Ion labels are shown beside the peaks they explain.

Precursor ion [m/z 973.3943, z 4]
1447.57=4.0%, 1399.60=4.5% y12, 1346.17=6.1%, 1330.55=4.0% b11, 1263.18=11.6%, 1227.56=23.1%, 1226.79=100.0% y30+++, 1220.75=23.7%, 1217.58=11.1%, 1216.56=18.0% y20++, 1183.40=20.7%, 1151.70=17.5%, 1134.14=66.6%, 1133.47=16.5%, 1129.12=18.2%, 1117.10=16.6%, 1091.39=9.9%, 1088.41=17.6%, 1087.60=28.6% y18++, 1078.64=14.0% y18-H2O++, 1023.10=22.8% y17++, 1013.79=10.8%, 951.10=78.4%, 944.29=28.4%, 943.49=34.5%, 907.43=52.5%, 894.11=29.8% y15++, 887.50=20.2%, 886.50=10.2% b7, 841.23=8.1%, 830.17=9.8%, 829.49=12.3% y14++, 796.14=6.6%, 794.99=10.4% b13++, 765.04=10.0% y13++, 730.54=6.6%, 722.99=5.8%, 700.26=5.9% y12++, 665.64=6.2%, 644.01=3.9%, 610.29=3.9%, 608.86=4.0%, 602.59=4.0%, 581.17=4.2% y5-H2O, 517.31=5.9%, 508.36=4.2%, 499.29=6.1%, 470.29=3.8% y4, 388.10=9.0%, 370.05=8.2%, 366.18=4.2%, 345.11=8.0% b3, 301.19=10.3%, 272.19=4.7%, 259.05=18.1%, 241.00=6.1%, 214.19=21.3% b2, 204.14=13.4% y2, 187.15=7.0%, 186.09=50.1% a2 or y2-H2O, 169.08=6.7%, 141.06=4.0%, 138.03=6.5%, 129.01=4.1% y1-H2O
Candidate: NVMYLHQEGEEEEEEEEEEEDGEEIEQEHEGK (0.99)
Modifications: none
Backbone bonds with an ion: 14 of 31
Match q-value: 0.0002
Source protein: SPRY domain containing 3 (Spryd3, E9Q9B3)
Location: 364-395
Taxon: Mus musculus
Observed mass: 3889.548 Da
Residues the ladder does not order: N1-V2, Y4-Q7, E8-E11, D21-E28, H29-E30, G31-K32

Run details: The sample originates from Mus musculus. Conditions of this sample: strain: Swiss; material: brain synaptic membrane fraction; time: postnatal day 15; extract: immunoprecipitation, on-bead tryptic digest. Enzyme used for proteolysis: trypsin. The fragmentation method was HCD, and the measurements were made on Orbitrap Fusion Lumos. Fragment masses are of low resolution, good to about 0.5 m/z.